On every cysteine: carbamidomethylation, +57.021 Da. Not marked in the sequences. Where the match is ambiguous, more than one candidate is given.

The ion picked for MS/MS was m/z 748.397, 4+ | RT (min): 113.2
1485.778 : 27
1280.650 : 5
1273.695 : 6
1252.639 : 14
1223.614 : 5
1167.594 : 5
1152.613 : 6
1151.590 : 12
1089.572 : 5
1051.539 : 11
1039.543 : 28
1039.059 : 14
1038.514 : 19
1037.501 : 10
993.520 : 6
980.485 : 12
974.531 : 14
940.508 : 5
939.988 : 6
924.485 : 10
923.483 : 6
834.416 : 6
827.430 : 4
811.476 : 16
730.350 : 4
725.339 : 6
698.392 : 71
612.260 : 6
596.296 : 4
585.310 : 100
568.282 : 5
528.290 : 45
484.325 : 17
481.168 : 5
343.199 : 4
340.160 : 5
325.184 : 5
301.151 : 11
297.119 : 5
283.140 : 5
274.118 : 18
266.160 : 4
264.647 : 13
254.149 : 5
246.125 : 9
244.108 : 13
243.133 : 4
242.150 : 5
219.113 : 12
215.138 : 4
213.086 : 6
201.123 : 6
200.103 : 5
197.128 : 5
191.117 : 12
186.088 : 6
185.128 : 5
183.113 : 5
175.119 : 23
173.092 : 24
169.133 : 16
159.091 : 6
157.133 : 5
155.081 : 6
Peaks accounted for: y1 +R 175.119, y5 528.290, y5++ 264.647, y6 +G 585.310, y7 +L 698.392, y8 +L 811.476, y9 +Y 974.531, y10 +D 1089.572, y12 +LA 1273.695, y14 +PD 1485.778, y18++ 939.988, y20++ +VV 1039.059, b2 +TA 173.092, b3 +Q 301.151, y6-NH3 568.282, b2-H2O 155.081, b3-H2O 283.140, b4-H2O 340.160, b13-H2O 1151.590, b14-NH3 1223.614, int(LA-CO) 157.133, int(LA) 185.128, int(QG) 186.088, int(AQ) 200.103, int(PD) 213.086, int(HK) 266.160
Matches: {"TAQGAGSDLIVVGAHKPDLADYLLGPNAAR": "90%"}
Modifications: none; Chemical formula: C131H212N38O42; Calculated mass: 2989.5621 Da; Intensity explained: 58%; Bonds covered: 13 of 29; Protein's organism: Ruegeria pomeroyi

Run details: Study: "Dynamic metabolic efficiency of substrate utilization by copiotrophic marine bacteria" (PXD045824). The study covers Alteromonas macleodii and Ruegeria pomeroyi DSS-3. Sample conditions: strain: DSS-3; material: cells; medium: acetate. Digest: trypsin. What were the spectra measured on? Orbitrap Fusion.